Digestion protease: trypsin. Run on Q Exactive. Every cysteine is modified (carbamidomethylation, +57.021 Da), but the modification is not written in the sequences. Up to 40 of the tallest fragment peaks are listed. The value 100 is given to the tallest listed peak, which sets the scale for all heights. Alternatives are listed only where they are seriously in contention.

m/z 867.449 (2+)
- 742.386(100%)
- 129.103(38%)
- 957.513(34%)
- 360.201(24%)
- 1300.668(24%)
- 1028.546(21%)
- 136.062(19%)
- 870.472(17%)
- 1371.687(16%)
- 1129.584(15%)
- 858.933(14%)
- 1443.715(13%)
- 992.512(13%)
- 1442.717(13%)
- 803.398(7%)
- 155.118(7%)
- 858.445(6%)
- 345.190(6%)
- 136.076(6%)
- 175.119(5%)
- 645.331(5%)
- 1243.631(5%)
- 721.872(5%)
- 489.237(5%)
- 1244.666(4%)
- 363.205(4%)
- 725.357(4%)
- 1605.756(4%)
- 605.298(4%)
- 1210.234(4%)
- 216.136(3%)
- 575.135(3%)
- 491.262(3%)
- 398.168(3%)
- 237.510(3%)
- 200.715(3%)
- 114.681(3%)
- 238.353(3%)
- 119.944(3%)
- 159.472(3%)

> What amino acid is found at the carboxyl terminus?
R, that is, arginine.

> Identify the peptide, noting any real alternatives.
{"KYAAGNTASKPGVEGQR": 0.99}

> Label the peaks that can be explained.
| m/z | ion |
|---|---|
| 136.076 | imm. Y |
| 175.119 | y1+ |
| 216.136 | SK internal |
| 345.190 | b3-H2O+ |
| 360.201 | y3+ |
| 363.205 | b3+ |
| 489.237 | y4+ |
| 491.262 | b5+ |
| 605.298 | b6+ |
| 645.331 | y6+ |
| 721.872 | y15++ |
| 725.357 | y7-NH3+ |
| 742.386 | y7+ |
| 803.398 | y16++ |
| 858.445 | precursor-H2O++ |
| 858.933 | precursor-NH3++ |
| 870.472 | y8+ |
| 957.513 | y9+ |
| 992.512 | b10+ |
| 1028.546 | y10+ |
| 1129.584 | y11+ |
| 1243.631 | y12+ |
| 1300.668 | y13+ |
| 1371.687 | y14+ |
| 1442.717 | y15+ |
| 1443.715 | y15+ 13C |